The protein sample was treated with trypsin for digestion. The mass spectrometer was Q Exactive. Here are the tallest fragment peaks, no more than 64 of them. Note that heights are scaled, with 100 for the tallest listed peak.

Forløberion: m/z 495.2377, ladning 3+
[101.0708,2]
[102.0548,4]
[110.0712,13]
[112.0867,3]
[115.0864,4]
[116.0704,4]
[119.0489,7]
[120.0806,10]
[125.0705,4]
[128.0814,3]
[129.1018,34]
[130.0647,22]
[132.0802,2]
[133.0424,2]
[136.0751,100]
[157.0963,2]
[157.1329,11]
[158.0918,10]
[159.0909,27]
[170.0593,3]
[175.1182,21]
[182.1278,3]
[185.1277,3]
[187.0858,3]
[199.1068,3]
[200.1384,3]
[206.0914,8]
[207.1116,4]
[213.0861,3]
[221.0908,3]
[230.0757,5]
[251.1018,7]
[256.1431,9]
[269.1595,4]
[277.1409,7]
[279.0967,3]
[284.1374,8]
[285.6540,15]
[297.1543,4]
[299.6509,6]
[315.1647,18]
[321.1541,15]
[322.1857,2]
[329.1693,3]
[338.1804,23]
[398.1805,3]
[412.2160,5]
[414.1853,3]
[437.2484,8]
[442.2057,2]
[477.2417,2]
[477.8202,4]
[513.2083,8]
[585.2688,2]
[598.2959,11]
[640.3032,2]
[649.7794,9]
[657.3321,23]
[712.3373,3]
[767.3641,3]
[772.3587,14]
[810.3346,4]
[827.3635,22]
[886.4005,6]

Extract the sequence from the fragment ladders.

The precursor ion at m/z 495.2377 carries charge 3+, so its neutral mass is 1482.691 Da.

Start at 19.018 (water plus a proton) and follow the y series from the C-terminus:
y1 175.1182: +156.1004 = R
y2 338.1804: +163.0622 = Y
y3 437.2484: +99.0680 = V
y5 657.3321: +220.0837 = perhaps G + Y (order unknown)
y6 772.3587: +115.0266 = D
y7 886.4005: +114.0418 = N
Remainder from the last y ion to MH+: 597.30 = a gap of unknown composition

Starting from a proton (1.007), the b series reads from the N-terminus:
b2 200.1384: +199.1311 = perhaps A + K (order unknown)
b3 315.1647: +115.0263 = D
b4 412.2160: +97.0513 = P
b5 598.2959: +186.0799 = W
b6 712.3373: +114.0414 = N
b7 827.3635: +115.0262 = D

Reading, N- to C-terminus: [199.1311]DPWND[220.0837]VYR (unresolved stretches are given as masses).

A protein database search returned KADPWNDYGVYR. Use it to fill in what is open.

199.1311 = KA (calculated 199.132)
220.0837 = YG (calculated 220.085)
Peptide mass: 1482.689 Da (calculated).

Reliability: 0.99
Assigned peaks:
y1: 175.1182
y2: 338.1804
y3: 437.2484
y5: 657.3321
y5^2: 329.1693
y6: 772.3587
y7: 886.4005
y9^2: 585.2688
b2: 200.1384
b3: 315.1647
b4: 412.2160
b5: 598.2959
b5^2: 299.6509
b6: 712.3373
b7: 827.3635
b7^2: 414.1853
y1-NH3: 158.0918
y2-NH3: 321.1541
y4-NH3: 477.2417
y5-NH3: 640.3032
b2-H2O: 182.1278
b3-H2O: 297.1543
b7-NH3: 810.3346
internal GV-CO: 129.1018
internal GV: 157.0963
internal DP: 213.0861
internal YG: 221.0908
internal ND: 230.0757
internal DY-CO: 251.1018
internal PW-CO: 256.1431
internal DY: 279.0967
internal PW: 284.1374
internal PWN: 398.1805
internal DPWN: 513.2083
imm(R-NH3): 112.0867
imm(Y): 136.0751
imm(W): 159.0909